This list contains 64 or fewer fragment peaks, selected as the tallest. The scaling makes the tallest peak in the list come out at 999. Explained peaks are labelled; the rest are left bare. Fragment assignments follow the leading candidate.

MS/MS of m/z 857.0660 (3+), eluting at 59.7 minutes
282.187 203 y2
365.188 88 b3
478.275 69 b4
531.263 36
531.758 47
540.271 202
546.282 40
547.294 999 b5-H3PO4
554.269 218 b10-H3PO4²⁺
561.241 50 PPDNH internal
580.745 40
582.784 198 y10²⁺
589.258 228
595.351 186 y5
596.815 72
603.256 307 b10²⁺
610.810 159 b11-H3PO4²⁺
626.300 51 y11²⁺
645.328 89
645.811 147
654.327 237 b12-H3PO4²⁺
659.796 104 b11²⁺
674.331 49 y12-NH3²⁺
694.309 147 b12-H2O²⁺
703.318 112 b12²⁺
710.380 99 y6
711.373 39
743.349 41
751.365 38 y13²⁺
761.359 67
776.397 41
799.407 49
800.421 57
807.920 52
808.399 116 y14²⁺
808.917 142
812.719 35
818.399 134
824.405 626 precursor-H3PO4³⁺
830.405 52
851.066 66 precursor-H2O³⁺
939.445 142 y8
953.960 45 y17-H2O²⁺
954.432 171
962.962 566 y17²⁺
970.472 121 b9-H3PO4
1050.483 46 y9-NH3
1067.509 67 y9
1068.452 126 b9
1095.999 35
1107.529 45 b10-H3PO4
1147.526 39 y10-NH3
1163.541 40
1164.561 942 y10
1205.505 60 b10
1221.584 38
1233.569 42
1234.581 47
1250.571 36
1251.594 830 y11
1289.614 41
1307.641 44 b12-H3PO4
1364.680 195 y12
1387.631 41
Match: SR[Label:13C(6)]DLS[Phospho]PPDNHLSPQNDDALETR[Label:13C(6)]
ID confidence: confident, 99%
Mods: a heavy SILAC label on R2, phosphorylation on S5 and a heavy SILAC label on R22
Monoisotopic mass: 2568.1644 Da
Backbone bonds with an ion: 13 of 21
Residues whose order the peaks leave open: S1-D3, P6-D8, N15-D16, A18-E20, T21-R22

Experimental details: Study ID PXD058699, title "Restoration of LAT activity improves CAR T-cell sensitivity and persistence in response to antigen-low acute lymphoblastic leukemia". In terms of species, the sample is from Homo sapiens. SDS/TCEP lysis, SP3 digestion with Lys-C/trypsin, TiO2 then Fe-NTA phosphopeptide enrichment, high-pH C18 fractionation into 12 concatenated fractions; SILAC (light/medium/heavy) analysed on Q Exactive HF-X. enzyme=trypsin. Spectra from Q Exactive HF-X, fragmentation method HCD.